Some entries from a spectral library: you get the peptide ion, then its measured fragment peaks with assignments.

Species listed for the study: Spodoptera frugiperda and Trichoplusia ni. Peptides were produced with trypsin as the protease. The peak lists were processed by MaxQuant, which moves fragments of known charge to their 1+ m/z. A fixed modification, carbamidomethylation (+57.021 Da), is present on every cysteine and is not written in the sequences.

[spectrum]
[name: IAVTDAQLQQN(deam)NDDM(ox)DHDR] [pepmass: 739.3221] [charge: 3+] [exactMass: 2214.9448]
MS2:
(185.129 100.0) b2
(143.118 73.0) int. AV-CO
(157.134 60.9) a2
(427.206 36.7) y3
(171.113 25.7) int. AV
(175.119 23.5) y1
(469.277 19.2)
(412.255 18.1)
(217.082 17.8) int. TD
(200.103 17.8) int. AQ
(1387.482 17.5) y11-NH3
(416.177 14.3) int. TDAQ
(315.130 14.0) int. DAQ
(1323.485 13.7)
(1259.424 13.3) y10-NH3
(288.119 12.9) int. TDA
(1148.388 12.0) y9
(201.123 11.6) int. VT
(284.159 11.1)
(1517.590 10.8) y12
(1195.428 10.8)
(230.077 10.7) int. N(deam)N
(290.146 10.4) y2
(804.293 10.2) y6
(1084.390 10.2) y9-CH4SO
(1283.667 10.1)
(242.150 9.9) int. QL
(1276.448 9.8) y10
(1033.355 9.2) y8
(173.129 8.7) int. VT-CO
(239.175 8.7)
(284.197 8.5) b3
(2043.974 8.5)
(387.186 8.5) int. AVTD
(625.270 8.4) y5-CH4SO
(1212.449 8.1) y10-CH4SO
(1369.463 8.0)
(689.266 8.0) y5
(129.102 7.2)
(187.071 7.2) int. DA
(305.146 7.1)
(1404.506 7.1) y11
(529.262 7.1)
(568.348 7.0)
(316.149 6.3) int. VTD
(1340.507 6.3) y11-CH4SO
(298.141 6.1) int. VTD-H2O
(315.202 6.1)
(189.087 6.0) int. TD-CO
(542.232 6.0) y4
(1453.596 5.9) y12-CH4SO
(147.113 5.4)
(919.319 5.3) y7
(1813.911 5.1)
(1493.774 5.0)
(1726.873 5.0)
(1305.460 4.9)
(827.443 4.8)
(129.066 4.8)
(183.113 4.7) int. VT-H2O
(353.183 4.7)
(240.098 4.6)
(398.167 4.4)
(313.187 4.3) int. AQL
Probability: 85%
Not ruled out: IAVTDAQLQQNN(deam)DDM(ox)DHDR (prob. 10%)